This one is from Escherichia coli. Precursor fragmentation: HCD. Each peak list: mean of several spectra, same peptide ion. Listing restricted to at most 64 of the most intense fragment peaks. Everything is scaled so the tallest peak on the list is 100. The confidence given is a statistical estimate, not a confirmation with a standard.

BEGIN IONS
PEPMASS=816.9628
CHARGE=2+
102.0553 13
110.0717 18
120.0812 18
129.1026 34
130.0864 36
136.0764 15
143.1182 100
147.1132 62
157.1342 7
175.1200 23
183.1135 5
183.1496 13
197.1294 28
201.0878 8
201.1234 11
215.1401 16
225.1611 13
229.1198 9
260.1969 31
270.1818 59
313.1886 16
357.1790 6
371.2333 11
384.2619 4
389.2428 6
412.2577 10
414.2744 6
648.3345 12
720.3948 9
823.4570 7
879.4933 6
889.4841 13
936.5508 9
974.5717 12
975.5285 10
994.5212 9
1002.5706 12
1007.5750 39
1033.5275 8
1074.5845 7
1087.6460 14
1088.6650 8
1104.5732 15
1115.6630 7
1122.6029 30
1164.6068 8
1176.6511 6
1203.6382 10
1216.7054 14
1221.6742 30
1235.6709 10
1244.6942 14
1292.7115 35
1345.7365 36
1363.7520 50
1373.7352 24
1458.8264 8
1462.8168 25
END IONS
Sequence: AVVAAVDALGLLEEIK, carrying a sodium ion in place of a proton (+21.982 Da) at an undetermined site
Probability correct: 99%
Protein's organism: Escherichia coli
Peak annotations: [(143.1182, "a2"), (147.1132, "y1"), (270.1818, "b3"), (1363.7520, "y13"), (1345.7365, "y13-H2O"), (130.0864, "y1-NH3"), (1292.7115, "y12"), (129.1026, "y1-H2O"), (260.1969, "y2"), (1221.6742, "y11"), (1122.6029, "y10"), (1462.8168, "y14"), (1373.7352, "b14"), (1216.7054, "a13"), (1244.6942, "b13"), (889.4841, "b10"), (102.0553, "immonium E"), (1002.5706, "b11"), (648.3345, "b7"), (974.5717, "a11"), (371.2333, "y3-H2O"), (412.2577, "b5"), (389.2428, "y3"), (384.2619, "a5")]